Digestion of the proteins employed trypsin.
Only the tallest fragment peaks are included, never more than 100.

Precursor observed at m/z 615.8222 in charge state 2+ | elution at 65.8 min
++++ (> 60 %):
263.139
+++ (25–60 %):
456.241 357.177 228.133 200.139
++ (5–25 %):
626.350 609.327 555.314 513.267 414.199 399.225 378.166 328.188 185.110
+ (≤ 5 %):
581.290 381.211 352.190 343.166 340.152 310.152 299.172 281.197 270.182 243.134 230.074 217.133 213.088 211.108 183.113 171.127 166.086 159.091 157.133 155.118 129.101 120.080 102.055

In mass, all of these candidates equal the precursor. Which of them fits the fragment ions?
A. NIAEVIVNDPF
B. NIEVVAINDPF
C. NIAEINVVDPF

Choose B, NIEVVAINDPF.

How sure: 99%
Peak assignments:
263.14,y2
200.14,a2
357.18,b3
228.13,b2
456.24,b4
378.17,y3
626.35,b6
555.31,b5
414.20,AIND internal
609.33,b6-NH3
399.23,EVVA internal
328.19,EVV internal
120.08,immonium F
213.09,DP internal
166.09,y1
340.15,b3-NH3
270.18,VVA internal
299.17,AIN internal
243.13,IE internal
102.06,immonium E
211.11,b2-NH3